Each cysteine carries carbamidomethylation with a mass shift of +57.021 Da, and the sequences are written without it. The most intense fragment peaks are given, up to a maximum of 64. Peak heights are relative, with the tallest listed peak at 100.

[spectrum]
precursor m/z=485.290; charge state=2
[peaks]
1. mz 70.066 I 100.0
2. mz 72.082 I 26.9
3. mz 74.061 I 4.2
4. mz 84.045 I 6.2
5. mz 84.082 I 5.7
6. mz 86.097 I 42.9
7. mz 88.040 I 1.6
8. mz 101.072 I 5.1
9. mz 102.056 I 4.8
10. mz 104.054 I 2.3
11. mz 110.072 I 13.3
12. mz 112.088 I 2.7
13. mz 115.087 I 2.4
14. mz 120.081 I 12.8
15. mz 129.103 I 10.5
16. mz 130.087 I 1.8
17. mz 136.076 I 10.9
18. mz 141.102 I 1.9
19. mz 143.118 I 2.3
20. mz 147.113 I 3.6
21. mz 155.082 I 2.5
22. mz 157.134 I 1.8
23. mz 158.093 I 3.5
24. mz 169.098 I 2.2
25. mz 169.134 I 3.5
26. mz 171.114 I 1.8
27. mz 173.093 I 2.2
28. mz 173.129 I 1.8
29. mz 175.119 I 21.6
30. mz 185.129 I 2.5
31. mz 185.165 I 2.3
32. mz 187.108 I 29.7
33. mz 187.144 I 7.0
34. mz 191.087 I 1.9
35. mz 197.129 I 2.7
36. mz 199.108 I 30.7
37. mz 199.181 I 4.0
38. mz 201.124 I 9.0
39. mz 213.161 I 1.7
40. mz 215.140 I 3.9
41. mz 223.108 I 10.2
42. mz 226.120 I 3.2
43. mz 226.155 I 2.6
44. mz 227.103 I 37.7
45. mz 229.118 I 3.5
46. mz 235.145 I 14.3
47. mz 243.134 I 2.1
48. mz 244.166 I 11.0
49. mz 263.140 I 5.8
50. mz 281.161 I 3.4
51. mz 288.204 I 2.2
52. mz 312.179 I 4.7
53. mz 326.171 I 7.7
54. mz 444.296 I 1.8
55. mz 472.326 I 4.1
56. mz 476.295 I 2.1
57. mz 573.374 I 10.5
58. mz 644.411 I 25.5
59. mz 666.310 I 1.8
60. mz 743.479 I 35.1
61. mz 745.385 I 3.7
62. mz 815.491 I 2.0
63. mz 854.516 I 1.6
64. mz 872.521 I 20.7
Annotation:
| m/z | ion |
|---|---|
| 175.119 | y1 |
| 288.204 | y2 |
| 472.326 | y4 |
| 573.374 | y5 |
| 644.411 | y6 |
| 743.479 | y7 |
| 872.521 | y8 |
| 227.103 | b2 |
| 326.171 | b3 |
| 158.093 | y1-NH3 |
| 854.516 | y8-H2O |
| 199.108 | a2 |
| 143.118 | VA-CO internal |
| 155.082 | AT-H2O internal |
| 157.134 | AL-CO internal |
| 171.114 | VA internal |
| 173.093 | AT internal |
| 185.129 | AL internal |
| 201.124 | EV-CO internal |
| 229.118 | EV internal |
| 70.066 | imm(P) |
| 72.082 | imm(V) |
| 74.061 | imm(T) |
| 84.045 | imm(E-H2O) |
| 86.097 | imm(L/I) |
| 102.056 | imm(E) |
| 112.088 | imm(R-NH3) |
Rank 1: PEVATALLR, near certain, 99%
Modified residues: none
Calculated monoisotopic mass: 968.5655 Da
Matched intensity: 67%
Bond coverage: 7 of 8
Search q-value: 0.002
From protein: cAMP receptor protein (crp5, A0ABY3Z127)
Neutral mass: 968.565 Da
Residues the ladder does not order: A6-L7

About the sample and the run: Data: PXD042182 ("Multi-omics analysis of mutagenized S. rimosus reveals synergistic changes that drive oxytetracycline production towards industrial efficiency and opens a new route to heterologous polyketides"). Origin (species): Streptomyces rimosus subsp. rimosus. Recorded for this sample: material: cells. Digestion of the proteins employed trypsin. Acquisition instrument: Q Exactive HF. These are deconvoluted peaks, so an ion of higher charge, the precursor included, can appear at its 1+ m/z.